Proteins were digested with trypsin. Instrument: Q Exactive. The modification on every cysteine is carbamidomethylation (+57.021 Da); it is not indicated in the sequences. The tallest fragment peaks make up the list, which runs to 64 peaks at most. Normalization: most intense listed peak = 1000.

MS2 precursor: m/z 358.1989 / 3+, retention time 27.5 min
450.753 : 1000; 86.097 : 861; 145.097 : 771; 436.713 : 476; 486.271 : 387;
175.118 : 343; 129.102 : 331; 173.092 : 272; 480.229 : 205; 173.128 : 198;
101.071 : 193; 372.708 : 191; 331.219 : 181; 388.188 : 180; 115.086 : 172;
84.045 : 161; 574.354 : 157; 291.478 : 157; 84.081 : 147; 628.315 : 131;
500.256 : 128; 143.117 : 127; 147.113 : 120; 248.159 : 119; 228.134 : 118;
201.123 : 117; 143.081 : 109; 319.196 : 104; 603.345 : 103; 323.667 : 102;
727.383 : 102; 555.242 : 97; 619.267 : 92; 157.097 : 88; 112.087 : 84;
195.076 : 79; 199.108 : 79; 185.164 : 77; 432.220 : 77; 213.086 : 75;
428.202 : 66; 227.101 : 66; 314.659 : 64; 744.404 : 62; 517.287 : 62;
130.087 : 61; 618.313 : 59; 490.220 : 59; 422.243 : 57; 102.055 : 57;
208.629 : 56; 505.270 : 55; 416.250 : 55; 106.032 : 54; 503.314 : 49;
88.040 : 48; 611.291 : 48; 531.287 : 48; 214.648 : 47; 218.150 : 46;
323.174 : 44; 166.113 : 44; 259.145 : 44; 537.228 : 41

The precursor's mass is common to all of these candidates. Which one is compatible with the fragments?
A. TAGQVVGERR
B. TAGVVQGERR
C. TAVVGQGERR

B
b and y ions that find a matching peak: 9 for A, 12 for B and 9 for C.

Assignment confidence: very high
Fragment ions:
450.753	y8(2+)
145.097	a2
486.271	y9(2+)
175.118	y1
173.092	b2
101.071	Q immonium
372.708	y6(2+)
331.219	y2
84.045	E-H2O immonium
628.315	y5-NH3
500.256	y4-NH3
228.134	internal AGV
727.383	y6-NH3
112.087	R-NH3 immonium
314.659	y5-NH3(2+)
744.404	y6
517.287	y4
422.243	y7(2+)
102.055	E immonium
323.174	y5(2+)
166.113	y2(2+)
259.145	y4(2+)